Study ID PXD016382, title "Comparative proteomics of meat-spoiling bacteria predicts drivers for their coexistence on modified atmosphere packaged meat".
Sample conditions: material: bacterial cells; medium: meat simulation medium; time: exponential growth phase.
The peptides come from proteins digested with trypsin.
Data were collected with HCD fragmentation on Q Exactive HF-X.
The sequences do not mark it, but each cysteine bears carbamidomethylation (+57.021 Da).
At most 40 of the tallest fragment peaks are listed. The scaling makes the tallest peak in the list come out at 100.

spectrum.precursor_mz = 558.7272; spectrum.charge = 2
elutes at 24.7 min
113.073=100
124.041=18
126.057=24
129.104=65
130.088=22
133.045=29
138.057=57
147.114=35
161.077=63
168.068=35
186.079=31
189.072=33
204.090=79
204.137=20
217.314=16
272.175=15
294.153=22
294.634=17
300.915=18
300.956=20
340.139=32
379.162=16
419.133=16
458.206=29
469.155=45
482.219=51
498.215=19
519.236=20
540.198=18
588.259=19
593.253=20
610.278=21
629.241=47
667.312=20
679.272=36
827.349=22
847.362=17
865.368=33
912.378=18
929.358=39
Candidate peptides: {"GMGNM(+15.99)QGMM(+15.99)K": "good", "GMGNM(+15.99)QGM(+15.99)MK": "speculative"}
The site of the modification is ambiguous.
Mods: oxidation on M5 and oxidation on M9
Chemical formula: C41H73N13O15S4
Theoretical neutral mass: 1115.4232 Da
Precursor mass error: +14.9 ppm
Bonds covered: 6 of 9
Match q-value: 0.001
Measured neutral mass: 1115.440 Da
Order not shown by the fragments: G1-M2, G3-N4, G7-M8
Peak assignments for the leading candidate:
113.073=100 [?]
124.041=18 [?]
126.057=24 [?]
129.104=65 [y1-H2O+]
130.088=22 [y1-NH3+]
133.045=29 [?]
138.057=57 [?]
147.114=35 [y1+]
161.077=63 [a2+]
168.068=35 [?]
186.079=31 [?]
189.072=33 [b2+]
204.090=79 [?]
204.137=20 [?]
217.314=16 [?]
272.175=15 [?]
294.153=22 [y2+]
294.634=17 [?]
300.915=18 [?]
300.956=20 [?]
340.139=32 [?]
379.162=16 [y6++]
419.133=16 [?]
458.206=29 [?]
469.155=45 [?]
482.219=51 [y4+]
498.215=19 [?]
519.236=20 [?]
540.198=18 [?]
588.259=19 [?]
593.253=20 [y5-NH3+]
610.278=21 [y5+]
629.241=47 [?]
667.312=20 [?]
679.272=36 [?]
827.349=22 [?]
847.362=17 [?]
865.368=33 [?]
912.378=18 [?]
929.358=39 [?]